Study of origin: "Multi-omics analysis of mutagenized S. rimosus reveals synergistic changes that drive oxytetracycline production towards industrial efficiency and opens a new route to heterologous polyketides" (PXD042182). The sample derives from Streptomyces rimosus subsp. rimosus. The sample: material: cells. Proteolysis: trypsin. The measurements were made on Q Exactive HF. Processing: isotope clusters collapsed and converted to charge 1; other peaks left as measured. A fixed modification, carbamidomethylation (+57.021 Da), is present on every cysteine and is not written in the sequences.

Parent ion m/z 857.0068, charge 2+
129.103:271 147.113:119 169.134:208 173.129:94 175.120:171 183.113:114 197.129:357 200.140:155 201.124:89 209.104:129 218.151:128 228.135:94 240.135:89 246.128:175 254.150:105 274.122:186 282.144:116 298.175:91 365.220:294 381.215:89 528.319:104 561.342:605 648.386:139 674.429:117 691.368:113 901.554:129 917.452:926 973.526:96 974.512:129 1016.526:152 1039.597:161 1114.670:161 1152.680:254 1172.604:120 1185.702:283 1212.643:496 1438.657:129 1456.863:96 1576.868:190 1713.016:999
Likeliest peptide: KQATVAGGVGAVLPVFAK, 0.99
Mods: none
Mass error: +0.3 ppm
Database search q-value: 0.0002
Protein match: (S)-3-amino-2-methylpropionate transaminase (gabT, A0ABY3YZA6)
Location: 32-49
Neutral mass: 1711.999 Da
Peaks accounted for:
129.103 271 y1-18
147.113 119 y1
169.134 208 ?
173.129 94 ?
175.120 171 ?
183.113 114 ?
197.129 357 ?
200.140 155 y2-18
201.124 89 y2-17
209.104 129 ?
218.151 128 y2
228.135 94 int VAG
240.135 89 b2-17
246.128 175 ?
254.150 105 ?
274.122 186 ?
282.144 116 ?
298.175 91 ?
365.220 294 y3
381.215 89 ?
528.319 104 b5
561.342 605 y5
648.386 139 ?
674.429 117 y6
691.368 113 ?
901.554 129 y9
917.452 926 ?
973.526 96 ?
974.512 129 ?
1016.526 152 ?
1039.597 161 b12
1114.670 161 y12
1152.680 254 b13
1172.604 120 ?
1185.702 283 y13
1212.643 496 ?
1438.657 129 ?
1456.863 96 y16
1576.868 190 ?
1713.016 999 precursor